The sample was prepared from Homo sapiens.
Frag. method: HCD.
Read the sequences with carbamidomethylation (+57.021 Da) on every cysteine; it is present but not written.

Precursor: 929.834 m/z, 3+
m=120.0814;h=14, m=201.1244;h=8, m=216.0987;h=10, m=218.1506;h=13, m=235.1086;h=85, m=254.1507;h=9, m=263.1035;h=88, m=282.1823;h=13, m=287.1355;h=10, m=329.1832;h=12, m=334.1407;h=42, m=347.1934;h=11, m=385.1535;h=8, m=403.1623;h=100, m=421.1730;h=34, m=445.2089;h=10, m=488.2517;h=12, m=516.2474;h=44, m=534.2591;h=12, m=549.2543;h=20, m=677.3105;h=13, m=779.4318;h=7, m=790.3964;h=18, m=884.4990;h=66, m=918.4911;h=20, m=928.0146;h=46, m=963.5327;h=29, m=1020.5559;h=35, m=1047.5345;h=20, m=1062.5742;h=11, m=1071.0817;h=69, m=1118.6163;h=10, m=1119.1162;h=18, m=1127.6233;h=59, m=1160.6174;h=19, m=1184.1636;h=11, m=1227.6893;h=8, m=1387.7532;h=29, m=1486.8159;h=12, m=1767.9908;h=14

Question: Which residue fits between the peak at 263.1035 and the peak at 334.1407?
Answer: Spacing 71.0372 -> alanine (A), residue mass 71.0371.

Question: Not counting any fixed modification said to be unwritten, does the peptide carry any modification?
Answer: No, nothing to report.

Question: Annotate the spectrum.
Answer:
790.3964: y7+
918.4911: y8+ +K
1047.5345: y9+ +E
1160.6174: y10+ +L
1387.7532: y12+ +NL
1486.8159: y13+ +V
779.4318: y14++ +A
1767.9908: y16+ +PL
884.4990: y16++
928.0146: y17++ +S
963.5327: y18++ +A
1020.5559: y19++ +N
1071.0817: y20++ +T
1127.6233: y21++ +L
1184.1636: y22++ +I
263.1035: b2+ +DF
334.1407: b3+ +A
421.1730: b4+ +S
534.2591: b5+ +I
1227.6893: b23++
1062.5742: y20-NH3++
1118.6163: y21-H2O++
1119.1162: y21-NH3++
403.1623: b4-H2O+
516.2474: b5-H2O+
235.1086: a2+
201.1244: int. SI
216.0987: int. TN
282.1823: int. PLA
287.1355: int. TNA
329.1832: int. LTN
120.0814: imm(F)

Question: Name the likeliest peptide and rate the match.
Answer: DFASILTNASPLAVNLLEKMLVLDAE
Match probability: 99%

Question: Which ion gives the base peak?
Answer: m/z 403.1623 corresponds to b4-H2O+, i.e. the first 4 residues (DFAS), charge 1+ after loss of water.

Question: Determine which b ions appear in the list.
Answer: b2, b3, b4, b5 and b23.

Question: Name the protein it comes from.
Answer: Mitogen-activated protein kinase 12 (MAPK12, P53778), residues 272 to 297.